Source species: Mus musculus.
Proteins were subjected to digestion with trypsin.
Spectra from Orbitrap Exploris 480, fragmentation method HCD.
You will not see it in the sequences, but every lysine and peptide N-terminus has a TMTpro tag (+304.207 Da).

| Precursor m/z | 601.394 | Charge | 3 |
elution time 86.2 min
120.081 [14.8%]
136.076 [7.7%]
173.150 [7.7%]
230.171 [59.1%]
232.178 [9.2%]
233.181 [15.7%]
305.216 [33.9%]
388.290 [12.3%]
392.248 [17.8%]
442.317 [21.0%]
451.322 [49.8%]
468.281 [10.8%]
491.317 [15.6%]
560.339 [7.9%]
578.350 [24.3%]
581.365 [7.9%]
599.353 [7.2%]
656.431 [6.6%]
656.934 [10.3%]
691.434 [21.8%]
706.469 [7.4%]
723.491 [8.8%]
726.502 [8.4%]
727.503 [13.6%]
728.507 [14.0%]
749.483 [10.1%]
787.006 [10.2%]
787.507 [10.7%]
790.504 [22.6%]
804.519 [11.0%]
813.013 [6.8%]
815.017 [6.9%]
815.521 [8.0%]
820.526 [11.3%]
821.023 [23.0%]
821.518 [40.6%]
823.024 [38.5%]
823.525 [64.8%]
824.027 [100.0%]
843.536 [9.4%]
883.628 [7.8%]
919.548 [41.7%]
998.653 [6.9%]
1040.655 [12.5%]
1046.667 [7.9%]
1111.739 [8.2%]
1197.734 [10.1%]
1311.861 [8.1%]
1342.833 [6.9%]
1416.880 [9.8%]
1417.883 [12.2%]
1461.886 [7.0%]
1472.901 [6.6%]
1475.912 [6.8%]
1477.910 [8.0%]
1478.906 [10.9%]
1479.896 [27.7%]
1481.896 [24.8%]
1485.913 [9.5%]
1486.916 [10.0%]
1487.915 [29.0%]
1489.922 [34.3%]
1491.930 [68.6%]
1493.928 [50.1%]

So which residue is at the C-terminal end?
The residue is lysine (K).

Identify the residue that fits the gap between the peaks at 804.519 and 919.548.
The two peaks differ by 115.029; this matches aspartate (D), residue mass 115.027.

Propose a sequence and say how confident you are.
SVSLLDKK, probability 0.99

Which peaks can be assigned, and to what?
intact tag (305.22); b1 (392.25); y2++ (442.32); y1 (451.32); b2 (491.32); b3-H2O (560.34); b3 (578.35); y6++ (656.43); y6++ isotope (656.93); b4 (691.43); b5 (804.52); y2 (883.63); b6 (919.55); y3 (998.65); y4 (1111.74); y6 (1311.86)

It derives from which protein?
Leucyl-cystinyl aminopeptidase (Lnpep, Q8C129), residues 670 to 677.

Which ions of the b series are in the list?
b1, b2, b3, b4, b5 and b6.

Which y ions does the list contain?
y1, y2, y3, y4 and y6.

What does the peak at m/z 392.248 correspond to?
The ion observed at m/z 392.248 is b1. It represents the first residue (S), charge 1+.